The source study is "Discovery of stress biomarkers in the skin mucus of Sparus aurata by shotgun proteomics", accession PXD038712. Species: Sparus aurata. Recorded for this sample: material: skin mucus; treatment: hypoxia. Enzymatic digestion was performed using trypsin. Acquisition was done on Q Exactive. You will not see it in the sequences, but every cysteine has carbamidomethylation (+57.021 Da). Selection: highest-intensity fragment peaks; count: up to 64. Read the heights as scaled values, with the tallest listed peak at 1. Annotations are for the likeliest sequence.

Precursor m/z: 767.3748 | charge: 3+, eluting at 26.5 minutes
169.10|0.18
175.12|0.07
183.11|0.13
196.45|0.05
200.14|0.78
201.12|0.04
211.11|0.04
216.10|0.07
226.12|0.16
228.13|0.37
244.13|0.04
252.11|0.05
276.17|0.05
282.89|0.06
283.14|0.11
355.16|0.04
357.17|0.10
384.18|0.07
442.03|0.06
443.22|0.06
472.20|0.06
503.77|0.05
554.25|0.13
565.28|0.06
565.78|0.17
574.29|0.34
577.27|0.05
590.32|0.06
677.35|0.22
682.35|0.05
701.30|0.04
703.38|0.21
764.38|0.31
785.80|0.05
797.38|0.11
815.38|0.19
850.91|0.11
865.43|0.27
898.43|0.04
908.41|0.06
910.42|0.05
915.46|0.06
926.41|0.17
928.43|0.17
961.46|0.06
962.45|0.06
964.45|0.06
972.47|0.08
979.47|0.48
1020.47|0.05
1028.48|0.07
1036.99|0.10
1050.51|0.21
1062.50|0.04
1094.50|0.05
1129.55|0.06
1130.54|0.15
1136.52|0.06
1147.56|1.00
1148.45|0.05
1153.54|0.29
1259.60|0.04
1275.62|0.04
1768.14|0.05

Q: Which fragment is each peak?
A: 175.12 y1 +R, 276.17 y2 +T, 590.32 y5 +NTV, 677.35 y6 +S, 764.38 y7 +S, 865.43 y8 +T, 979.47 y9 +N, 1050.51 y10 +A, 1147.56 y11 +P, 574.29 y11^2+, 1275.62 y12 +Q, 850.91 y17^2+, 972.47 y19^2+ +DK, 1036.99 y20^2+ +E, 228.13 b2 +NL, 357.17 b3 +E, 472.20 b4 +D, 928.43 b9, 1153.54 b11 +PQ, 577.27 b11^2+, 961.46 y9-18, 962.45 y9-17, 1129.55 y11-18, 1130.54 y11-17, 565.28 y11-18^2+, 565.78 y11-17^2+, 1028.48 y20-17^2+, 211.11 b2-17, 910.42 b9-18, 1136.52 b11-17, 200.14 a2, 169.10 internal PA, 183.11 internal TV-18, 201.12 internal TV, 216.10 internal NT, 226.12 internal PQ, 244.13 internal DK, 283.14 internal GPQ, 384.18 internal PANT, 554.25 internal PSSGPQ

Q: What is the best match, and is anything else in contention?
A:
* NLEDKPSSGPQPANTSSNTVTR (very strong)

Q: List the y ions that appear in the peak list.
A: y1, y2, y5, y6, y7, y8, y9, y10, y11, y12, y17, y19 and y20.